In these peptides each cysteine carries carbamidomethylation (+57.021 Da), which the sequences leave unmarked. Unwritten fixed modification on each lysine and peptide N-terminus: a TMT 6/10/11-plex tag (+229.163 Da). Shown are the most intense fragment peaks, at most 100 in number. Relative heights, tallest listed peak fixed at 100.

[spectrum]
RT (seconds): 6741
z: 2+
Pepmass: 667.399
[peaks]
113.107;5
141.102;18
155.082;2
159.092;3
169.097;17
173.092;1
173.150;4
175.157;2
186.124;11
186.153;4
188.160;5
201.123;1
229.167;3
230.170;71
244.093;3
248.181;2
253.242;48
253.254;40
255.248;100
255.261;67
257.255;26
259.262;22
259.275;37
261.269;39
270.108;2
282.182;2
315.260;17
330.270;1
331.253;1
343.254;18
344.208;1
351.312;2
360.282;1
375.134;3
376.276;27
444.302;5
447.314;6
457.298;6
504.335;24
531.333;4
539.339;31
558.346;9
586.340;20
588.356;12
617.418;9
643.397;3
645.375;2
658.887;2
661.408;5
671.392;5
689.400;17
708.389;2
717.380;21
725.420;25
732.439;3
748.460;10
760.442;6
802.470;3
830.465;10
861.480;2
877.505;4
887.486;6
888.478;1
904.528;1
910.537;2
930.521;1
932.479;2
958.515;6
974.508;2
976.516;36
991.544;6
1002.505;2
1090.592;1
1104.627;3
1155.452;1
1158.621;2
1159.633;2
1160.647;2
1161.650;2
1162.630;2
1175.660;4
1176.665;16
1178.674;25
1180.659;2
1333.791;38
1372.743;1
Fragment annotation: 376.276 y1 +K, 447.314 y2 +A, 504.335 y3 +G, 617.418 y4 +I, 748.460 y5 +M, 877.505 y6 +E, 991.544 y7 +N, 343.254 b1 +L, 457.298 b2 +N, 586.340 b3 +E, 717.380 b4 +M, 830.465 b5 +I, 887.486 b6 +G, 958.515 b7 +A, 315.260 a1, 558.346 a3, 802.470 a5, 658.887 precursor-NH3(2+), 1333.791 precursor, 375.134 NEM internal, 230.170 cleaved tag
Sequence: LNEMIGAK
Assignment confidence: very high
Modified residues: only the fixed ones
Molecular formula: C53[13C]8H106N12[15N]2O16S
Calculated mass: 1332.7841 Da
Intensity explained: 31%
Bonds covered: 7 of 7
From protein: Cathepsin D (MGAL_10B023626, A0A8B6D4C8)
Species: Mytilus galloprovincialis
Measured neutral mass: 1332.783 Da

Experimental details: Origin (species): Mytilus galloprovincialis. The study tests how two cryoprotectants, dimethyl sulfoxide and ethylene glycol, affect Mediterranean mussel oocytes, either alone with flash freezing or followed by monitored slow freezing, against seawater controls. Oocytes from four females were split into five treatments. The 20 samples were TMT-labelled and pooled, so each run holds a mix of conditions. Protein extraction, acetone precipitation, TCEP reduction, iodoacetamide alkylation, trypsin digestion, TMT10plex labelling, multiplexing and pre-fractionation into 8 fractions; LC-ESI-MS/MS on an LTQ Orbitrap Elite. Sample conditions: material: oocytes; multiplexed conditions: seawater control, DMSO 1.5 M, ethylene glycol 1.5 M, each cryoprotectant with flash freezing or monitored slow freezing; fraction: 6. The sample was digested using trypsin. Acquired on LTQ Orbitrap Elite.